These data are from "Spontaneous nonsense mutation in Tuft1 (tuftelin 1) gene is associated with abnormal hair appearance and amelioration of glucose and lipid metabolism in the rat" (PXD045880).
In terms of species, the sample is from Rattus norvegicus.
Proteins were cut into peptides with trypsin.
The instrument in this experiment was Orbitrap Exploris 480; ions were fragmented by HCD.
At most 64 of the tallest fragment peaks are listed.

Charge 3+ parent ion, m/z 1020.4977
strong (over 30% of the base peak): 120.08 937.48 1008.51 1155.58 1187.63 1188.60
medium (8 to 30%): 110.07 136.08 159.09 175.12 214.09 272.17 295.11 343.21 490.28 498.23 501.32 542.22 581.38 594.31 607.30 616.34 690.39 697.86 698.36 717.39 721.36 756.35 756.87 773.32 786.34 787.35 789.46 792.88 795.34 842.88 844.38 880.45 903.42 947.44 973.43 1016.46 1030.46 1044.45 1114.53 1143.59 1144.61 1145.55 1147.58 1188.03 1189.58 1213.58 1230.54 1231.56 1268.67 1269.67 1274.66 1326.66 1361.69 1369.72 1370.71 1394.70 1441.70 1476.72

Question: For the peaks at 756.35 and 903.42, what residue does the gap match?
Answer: A gap of 147.07 fits phenylalanine (F), residue mass 147.07.

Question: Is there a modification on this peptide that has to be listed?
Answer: Yes. Modification(s): oxidation on M2.

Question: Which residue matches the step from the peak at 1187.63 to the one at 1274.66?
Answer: For a gap of 87.03, the match is serine (S), with residue mass 87.03.

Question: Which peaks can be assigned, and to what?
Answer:
1187.63,y10+
120.08,imm(F)
690.39,y6+
175.12,y1+
903.42,b8+
1213.58,b12+
1361.69,y12+
721.36,b14++
1476.72,y13+
295.11,b2+
272.17,y2+
343.21,y3+
1274.66,y11+
594.31,y10++
607.30,b12++
490.28,y4+
756.87,b15++
1441.70,b14+
789.46,y7+
110.07,imm(H)
756.35,b7+
159.09,imm(W)
1326.66,b13+

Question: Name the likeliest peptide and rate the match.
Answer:
- FM(ox)PGAHVFPGGVLDAADSSPDWVSLFAPR - very strong

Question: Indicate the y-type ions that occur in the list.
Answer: y1, y2, y3, y4, y6, y7, y10, y11, y12 and y13.

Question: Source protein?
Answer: Acyl-coenzyme A diphosphatase NUDT19 (Nudt19, Q6AYD9), residues 40 to 68.

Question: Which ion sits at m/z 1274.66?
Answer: The ion y11+ gives the peak at m/z 1274.66; it corresponds to the last 11 residues (SPDWVSLFAPR), charge 1+.

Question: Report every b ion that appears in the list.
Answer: b2, b7, b8, b12, b13, b14 and b15.